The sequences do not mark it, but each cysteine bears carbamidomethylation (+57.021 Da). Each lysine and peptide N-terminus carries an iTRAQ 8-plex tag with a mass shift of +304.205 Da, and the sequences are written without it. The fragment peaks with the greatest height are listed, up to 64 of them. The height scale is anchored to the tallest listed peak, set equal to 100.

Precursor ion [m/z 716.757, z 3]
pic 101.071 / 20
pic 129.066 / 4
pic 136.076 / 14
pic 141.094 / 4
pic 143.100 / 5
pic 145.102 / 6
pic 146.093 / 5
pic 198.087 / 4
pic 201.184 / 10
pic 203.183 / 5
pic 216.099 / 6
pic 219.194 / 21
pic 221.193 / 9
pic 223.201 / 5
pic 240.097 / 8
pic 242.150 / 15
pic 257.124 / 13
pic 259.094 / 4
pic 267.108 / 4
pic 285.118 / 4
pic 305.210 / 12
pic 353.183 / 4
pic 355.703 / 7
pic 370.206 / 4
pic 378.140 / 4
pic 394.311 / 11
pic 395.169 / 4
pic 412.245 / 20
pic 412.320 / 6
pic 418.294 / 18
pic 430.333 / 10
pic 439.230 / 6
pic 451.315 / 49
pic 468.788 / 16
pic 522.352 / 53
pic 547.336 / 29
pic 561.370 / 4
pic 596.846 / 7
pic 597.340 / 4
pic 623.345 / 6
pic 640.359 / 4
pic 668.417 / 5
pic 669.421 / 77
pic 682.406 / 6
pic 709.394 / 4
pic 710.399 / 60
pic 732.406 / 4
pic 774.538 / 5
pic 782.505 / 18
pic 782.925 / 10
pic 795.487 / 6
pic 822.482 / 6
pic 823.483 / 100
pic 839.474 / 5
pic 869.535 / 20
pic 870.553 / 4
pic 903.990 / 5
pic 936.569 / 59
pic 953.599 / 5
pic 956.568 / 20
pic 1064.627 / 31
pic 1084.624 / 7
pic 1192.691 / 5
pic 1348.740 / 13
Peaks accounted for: y1 +K = 451.32; y2 +A = 522.35; y3 +F = 669.42; y4 +I = 782.51; y5 +S = 869.54; y6 +S = 956.57; y7 +Q = 1084.62; b1 +L = 418.29; b2 +E = 547.34; b3 +Y = 710.40; b4 +L = 823.48; b5 +L = 936.57; b6 +Q = 1064.63; b7 +Q = 1192.69; b9-H2O = 1348.74; a3 = 682.41; a4 = 795.49; int. QS-H2O = 198.09; int. QS = 216.10; int. LQ = 242.15; int. QQ = 257.12; int. LQQ = 370.21; imm. Q = 101.07; imm. Y = 136.08; cleaved tag = 305.21
Candidate sequences:
1. LEYLLQQSSIFAK: high
Mods: only the fixed ones
Calculated mass: 2147.2452 Da
Matched intensity: 72%
Bonds covered: 12 of 12
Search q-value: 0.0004
Protein: Uncharacterized protein (PTTT1_LOCUS10251, A0A8J9SR06)
Location: 52-64
Protein's organism: Phaeodactylum tricornutum
Measured neutral mass: 2147.249 Da

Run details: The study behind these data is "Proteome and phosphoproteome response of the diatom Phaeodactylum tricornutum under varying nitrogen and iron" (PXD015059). The sample was sourced from Phaeodactylum tricornutum. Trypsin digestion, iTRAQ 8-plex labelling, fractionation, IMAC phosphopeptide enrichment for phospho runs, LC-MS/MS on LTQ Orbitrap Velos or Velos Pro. Experimental condition: material: cells. The protease here was trypsin. Instrument used: LTQ Orbitrap Velos.